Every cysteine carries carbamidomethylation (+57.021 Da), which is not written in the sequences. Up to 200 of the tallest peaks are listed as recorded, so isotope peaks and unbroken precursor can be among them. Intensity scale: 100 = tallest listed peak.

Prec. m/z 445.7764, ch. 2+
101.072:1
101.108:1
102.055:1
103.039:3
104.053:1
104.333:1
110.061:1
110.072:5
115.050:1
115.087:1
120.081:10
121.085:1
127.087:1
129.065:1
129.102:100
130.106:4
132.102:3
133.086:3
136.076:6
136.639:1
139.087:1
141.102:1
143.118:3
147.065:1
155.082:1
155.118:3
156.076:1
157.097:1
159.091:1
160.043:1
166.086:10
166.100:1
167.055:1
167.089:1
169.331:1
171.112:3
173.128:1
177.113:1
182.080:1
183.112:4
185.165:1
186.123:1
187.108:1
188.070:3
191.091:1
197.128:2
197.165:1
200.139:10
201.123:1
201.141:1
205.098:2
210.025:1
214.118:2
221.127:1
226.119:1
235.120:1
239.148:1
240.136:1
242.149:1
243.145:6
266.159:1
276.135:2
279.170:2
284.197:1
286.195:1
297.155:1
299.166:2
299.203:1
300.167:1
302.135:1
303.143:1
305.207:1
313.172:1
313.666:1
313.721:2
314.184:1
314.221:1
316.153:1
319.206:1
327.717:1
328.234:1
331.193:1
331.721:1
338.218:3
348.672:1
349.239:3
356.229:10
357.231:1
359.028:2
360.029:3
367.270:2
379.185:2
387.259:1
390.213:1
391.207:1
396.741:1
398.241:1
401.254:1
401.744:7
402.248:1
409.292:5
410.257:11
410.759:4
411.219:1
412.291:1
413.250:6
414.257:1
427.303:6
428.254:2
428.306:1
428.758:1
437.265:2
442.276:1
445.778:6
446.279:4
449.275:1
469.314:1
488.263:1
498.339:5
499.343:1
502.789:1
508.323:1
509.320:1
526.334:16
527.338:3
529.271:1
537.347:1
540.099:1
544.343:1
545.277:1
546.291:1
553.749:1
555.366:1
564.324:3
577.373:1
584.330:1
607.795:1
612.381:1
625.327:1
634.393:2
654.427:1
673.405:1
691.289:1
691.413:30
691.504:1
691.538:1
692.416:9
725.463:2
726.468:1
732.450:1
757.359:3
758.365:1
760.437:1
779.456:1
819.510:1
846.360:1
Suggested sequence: AKGGKIGLF
Estimated probability: 0.99
PTMs: none; Elemental formula: C42H71N11O10; Calculated mass: 889.5385 Da; Error: -0.3 ppm; Bonds covered: 8 of 8; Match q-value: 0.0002; From protein: ATP synthase F(1) complex subunit beta, mitochondrial (ATP5F1B, P06576); Position in protein: 197-205; Taxon: Homo sapiens; Precursor neutral mass: 889.538 Da; Order not shown by the fragments: none
Explained peaks: imm K (101.11) | imm F (120.08) | imm F 13C (121.09) | y1 (166.09) | y1 13C (167.09) | b2-NH3 (183.11) | b2 (200.14) | b2 13C (201.14) | b3-H2O (239.15) | b3-NH3 (240.14) | internal KGG (243.15) | y2 (279.17) | internal IGL (284.20) | b4-NH3 (297.16) | b4 (314.18) | internal GGKI (356.23) | internal GGKI 13C (357.23) | y8-NH3²⁺ (401.74) | y8-NH3²⁺ 13C (402.25) | y8²⁺ (410.26) | y8²⁺ 13C (410.76) | internal KIGL (412.29) | p-NH3²⁺ (437.27) | b5 (442.28) | p²⁺ (445.78) | p²⁺ 13C (446.28) | y4 (449.28) | b6-H2O (537.35) | b6 (555.37) | y5 (577.37) | b7 (612.38) | y6 (634.39) | y7 (691.41) | y7 13C (692.42) | b8 (725.46) | b8 13C (726.47) | y8 (819.51)

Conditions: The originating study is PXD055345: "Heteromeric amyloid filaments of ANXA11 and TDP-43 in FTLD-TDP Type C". Origin (species): Homo sapiens. The sample: material: prefrontal cortex, sarkosyl-insoluble filament extract; clinical group: FTLD-TDP type C; extract: sarkosyl-insoluble, chymotrypsin digest; fraction: 2. Protease for the digest: chymotrypsin. The mass spectrometer used was Q Exactive Plus, with HCD as the fragmentation method.